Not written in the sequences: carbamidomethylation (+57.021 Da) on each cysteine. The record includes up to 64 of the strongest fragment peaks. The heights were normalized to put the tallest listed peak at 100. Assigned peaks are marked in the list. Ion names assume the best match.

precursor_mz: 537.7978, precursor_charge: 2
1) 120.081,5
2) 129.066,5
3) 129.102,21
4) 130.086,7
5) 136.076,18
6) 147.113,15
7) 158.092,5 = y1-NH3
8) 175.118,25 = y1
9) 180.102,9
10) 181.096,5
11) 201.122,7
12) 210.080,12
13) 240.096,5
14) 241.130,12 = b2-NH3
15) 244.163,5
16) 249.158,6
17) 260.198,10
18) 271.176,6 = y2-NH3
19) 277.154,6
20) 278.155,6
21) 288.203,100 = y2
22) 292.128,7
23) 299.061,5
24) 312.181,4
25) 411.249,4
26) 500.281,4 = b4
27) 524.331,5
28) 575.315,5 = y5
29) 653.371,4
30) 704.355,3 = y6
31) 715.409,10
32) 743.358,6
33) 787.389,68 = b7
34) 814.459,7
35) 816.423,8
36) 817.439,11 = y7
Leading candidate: TRLETADLR (prob. 0.99)
PTMs: none

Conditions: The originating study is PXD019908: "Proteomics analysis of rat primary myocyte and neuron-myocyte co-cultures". Sample species: Rattus norvegicus. Enzyme used for proteolysis: trypsin. The mass spectrometer used for acquisition was Q Exactive.